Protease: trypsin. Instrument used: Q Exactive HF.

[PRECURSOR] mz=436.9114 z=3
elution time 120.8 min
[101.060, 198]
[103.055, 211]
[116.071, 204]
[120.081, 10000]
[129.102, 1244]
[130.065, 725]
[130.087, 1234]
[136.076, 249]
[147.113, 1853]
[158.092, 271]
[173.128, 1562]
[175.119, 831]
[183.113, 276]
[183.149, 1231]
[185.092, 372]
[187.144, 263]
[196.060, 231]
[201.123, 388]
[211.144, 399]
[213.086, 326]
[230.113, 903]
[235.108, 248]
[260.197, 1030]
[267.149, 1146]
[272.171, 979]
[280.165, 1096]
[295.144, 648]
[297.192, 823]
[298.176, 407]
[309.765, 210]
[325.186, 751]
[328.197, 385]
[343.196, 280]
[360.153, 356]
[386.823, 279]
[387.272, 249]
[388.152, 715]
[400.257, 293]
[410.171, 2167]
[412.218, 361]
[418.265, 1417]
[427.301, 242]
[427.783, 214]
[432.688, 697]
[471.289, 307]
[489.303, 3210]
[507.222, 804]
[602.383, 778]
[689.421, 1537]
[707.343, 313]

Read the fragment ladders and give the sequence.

Given a precursor m/z of 436.9114 and a charge of 3+, the neutral mass equals 1307.712 Da.

y ions: C-terminus first, starting mass water plus a proton (19.018):
y1 147.113: +128.095 = K
y2 260.197: +113.084 = L/I
y4 418.265: +158.068 = maybe A + S, or G + T; order not shown
y5 489.303: +71.038 = A
y6 602.383: +113.080 = L/I
y7 689.421: +87.038 = S
Delta (MH+ - last y): 619.30 = an unread stretch

b ions read from the N-terminal end; the starting point is a proton (1.007):
b2 295.144: +294.137 = maybe F + F
b3 410.171: +115.027 = D
b4 507.222: +97.051 = P
b6 707.343: +200.121 = maybe L/I + S, or T + V; order not shown

The complement of y 689.421 lies 113.08 from b 507.222: L/I

From these steps alone: {294.137}DPLSLA{158.068}LK. L is written for L/I.

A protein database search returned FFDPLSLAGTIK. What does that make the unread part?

294.137: FF, 294.137 by calculation
158.068: GT, 158.069 by calculation
Calculated mass 1307.713 Da; observed 1307.712 Da.

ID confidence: confident
Peak identities: 120.081: immonium F, 129.102: y1-18, 130.087: y1-17, 147.113: y1, 183.149: internal-PL-28, 185.092: internal-DP-28, 201.123: y4-17(2+), 211.144: internal-PL, 213.086: internal-DP, 230.113: internal-AGT, 260.197: y2, 267.149: a2, 280.165: internal-PLS-18, 295.144: b2, 298.176: internal-PLS, 343.196: internal-LAGT, 360.153: internal-FDP, 400.257: y4-18, 410.171: b3, 418.265: y4, 471.289: y5-18, 489.303: y5, 507.222: b4, 602.383: y6, 689.421: y7, 707.343: b6